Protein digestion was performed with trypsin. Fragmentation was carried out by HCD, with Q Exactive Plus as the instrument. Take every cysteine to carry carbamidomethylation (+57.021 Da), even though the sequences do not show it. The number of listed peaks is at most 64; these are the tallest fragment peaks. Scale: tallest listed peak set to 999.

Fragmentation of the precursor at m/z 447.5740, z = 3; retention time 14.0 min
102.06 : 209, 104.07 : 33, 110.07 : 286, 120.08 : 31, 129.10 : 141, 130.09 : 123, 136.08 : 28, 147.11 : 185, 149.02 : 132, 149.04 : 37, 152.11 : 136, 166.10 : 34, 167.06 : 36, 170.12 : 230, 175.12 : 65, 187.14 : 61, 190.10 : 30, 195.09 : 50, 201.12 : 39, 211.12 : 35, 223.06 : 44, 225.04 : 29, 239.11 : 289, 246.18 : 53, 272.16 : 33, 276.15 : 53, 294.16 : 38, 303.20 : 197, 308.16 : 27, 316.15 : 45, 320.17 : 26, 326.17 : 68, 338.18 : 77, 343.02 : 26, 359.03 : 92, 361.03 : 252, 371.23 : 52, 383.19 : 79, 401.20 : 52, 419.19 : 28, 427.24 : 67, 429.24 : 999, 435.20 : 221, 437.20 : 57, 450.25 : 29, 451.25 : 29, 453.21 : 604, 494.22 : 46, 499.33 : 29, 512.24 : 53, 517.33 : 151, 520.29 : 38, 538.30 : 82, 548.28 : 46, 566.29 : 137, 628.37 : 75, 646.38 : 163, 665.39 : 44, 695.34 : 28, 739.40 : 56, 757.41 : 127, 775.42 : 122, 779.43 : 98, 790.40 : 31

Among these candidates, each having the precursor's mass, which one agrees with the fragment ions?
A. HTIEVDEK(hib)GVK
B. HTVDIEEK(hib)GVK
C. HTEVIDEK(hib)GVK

Option B, HTVDIEEK(hib)GVK.

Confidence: high, 90%
Peaks accounted for: 147.11 -> y1 | 246.18 -> y2 | 303.20 -> y3 | 152.11 -> y3^2 | 517.33 -> y4 | 646.38 -> y5 | 775.42 -> y6 | 239.11 -> b2 | 338.18 -> b3 | 453.21 -> b4 | 566.29 -> b5 | 695.34 -> b6 | 129.10 -> y1-H2O | 130.09 -> y1-NH3 | 499.33 -> y4-H2O | 628.37 -> y5-H2O | 757.41 -> y6-H2O | 320.17 -> b3-H2O | 435.20 -> b4-H2O | 548.28 -> b5-H2O | 211.12 -> a2 | 538.30 -> a5 | 201.12 -> int. TV | 272.16 -> int. K(hib)G | 316.15 -> int. TVD | 371.23 -> int. K(hib)GV | 383.19 -> int. EK(hib)G-H2O | 401.20 -> int. EK(hib)G | 102.06 -> Imm-E | 110.07 -> Imm-H